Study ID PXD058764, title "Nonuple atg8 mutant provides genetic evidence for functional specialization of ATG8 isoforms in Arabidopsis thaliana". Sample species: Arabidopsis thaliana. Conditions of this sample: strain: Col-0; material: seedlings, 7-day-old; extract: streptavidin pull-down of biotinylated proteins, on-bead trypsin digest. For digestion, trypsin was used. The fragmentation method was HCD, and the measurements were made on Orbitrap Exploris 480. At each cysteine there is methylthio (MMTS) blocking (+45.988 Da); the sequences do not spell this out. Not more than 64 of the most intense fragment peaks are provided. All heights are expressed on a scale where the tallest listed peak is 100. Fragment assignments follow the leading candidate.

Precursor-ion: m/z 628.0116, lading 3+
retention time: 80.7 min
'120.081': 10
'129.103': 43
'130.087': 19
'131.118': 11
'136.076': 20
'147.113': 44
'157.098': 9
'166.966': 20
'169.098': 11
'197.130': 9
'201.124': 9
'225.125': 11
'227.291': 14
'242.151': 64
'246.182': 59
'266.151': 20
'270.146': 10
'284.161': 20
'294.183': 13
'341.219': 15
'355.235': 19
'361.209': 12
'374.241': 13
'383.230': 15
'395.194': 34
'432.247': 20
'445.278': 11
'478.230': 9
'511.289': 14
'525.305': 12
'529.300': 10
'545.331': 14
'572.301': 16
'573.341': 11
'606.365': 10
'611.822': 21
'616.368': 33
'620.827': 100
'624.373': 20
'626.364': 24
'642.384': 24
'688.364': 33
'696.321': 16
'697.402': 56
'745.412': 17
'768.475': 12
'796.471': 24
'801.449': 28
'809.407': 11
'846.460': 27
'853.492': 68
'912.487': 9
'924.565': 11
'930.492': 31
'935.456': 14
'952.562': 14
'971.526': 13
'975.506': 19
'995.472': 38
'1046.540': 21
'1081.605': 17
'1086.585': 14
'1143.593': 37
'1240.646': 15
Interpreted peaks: y1-H2O at 129.103, y1-NH3 at 130.087, y1 at 147.113, int. PA at 169.098, int. VP at 197.130, int. LS at 201.124, b2-NH3 at 225.125, b2 at 242.151, y2 at 246.182, int. PPA at 266.151, int. VPP at 294.183, b3 at 355.235, y3 at 361.209, int. PPAE at 395.194, y4 at 432.247, b5-H2O at 525.305, y5 at 545.331, y11(2+) at 572.301, y12-H2O(2+) at 611.822, y6 at 616.368, y12(2+) at 620.827, b6-H2O at 624.373, b6 at 642.384, y7 at 745.412, y8 at 846.460, y9 at 975.506, y10 at 1046.540, y11 at 1143.593, y12 at 1240.646
Top candidate: IQLSTVPPAETEAIADVK
P(correct): 0.99
Modifications: none
Calculated mass: 1881.0095 Da
Matched intensity: 54%
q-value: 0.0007
Precursor neutral mass: 1881.013 Da